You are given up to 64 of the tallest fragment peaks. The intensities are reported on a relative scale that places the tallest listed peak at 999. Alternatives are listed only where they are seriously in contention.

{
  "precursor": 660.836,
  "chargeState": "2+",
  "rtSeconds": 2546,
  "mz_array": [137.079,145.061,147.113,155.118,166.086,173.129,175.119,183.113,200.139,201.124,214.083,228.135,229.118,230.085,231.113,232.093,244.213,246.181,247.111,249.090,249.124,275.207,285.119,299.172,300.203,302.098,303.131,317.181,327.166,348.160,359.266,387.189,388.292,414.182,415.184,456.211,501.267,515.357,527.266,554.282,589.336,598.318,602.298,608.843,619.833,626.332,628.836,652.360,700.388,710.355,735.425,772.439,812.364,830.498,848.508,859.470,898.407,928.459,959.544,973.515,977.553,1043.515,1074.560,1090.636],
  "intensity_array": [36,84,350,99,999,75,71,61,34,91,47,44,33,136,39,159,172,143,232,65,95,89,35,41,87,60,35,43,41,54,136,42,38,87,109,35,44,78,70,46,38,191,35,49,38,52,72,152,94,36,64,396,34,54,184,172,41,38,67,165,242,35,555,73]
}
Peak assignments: 147.113 y_1; 183.113 b_2-CH4SO; 246.181 y_2; 247.111 b_2; 285.119 int. TNS-H2O; 303.131 int. TNS; 348.160 b_3; 359.266 y_3; 414.182 int. PC[Carbamidomethyl]GV; 515.357 y_5; 527.266 int. PC[Carbamidomethyl]GVL; 602.298 y_11-H2O(2+); 626.332 int. PC[Carbamidomethyl]GVLV; 628.836 p-CH4SO(2+); 772.439 y_7; 859.470 y_8; 898.407 b_9-CH4SO; 973.515 y_9; 1074.560 y_10
Best match: VM[Oxidation]TNSPC[Carbamidomethyl]GVLVK
Confidence: firm
Alternatives: none close
Modifications: oxidation on M2 and carbamidomethylation on C7
Chemical formula: C55H97N15O18S2
Matched intensity: 39%
Backbone bonds with an ion: 8 of 11
Taxon: Entamoeba histolytica
Order not fixed by the main ion series: V1-M2, P6-C7, G8-V9

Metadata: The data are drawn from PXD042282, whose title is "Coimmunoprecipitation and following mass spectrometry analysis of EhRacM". Sample species: Entamoeba histolytica HM-1:IMSS. Sample details: strain: HM-1:IMSS; material: trophozoites; genotype: HA-EhRacM overexpression; treatment: DSP crosslinking; medium: BIS medium; extract: anti-HA co-immunoprecipitation eluate. Proteins were digested with trypsin. Spectra from Orbitrap Fusion Lumos.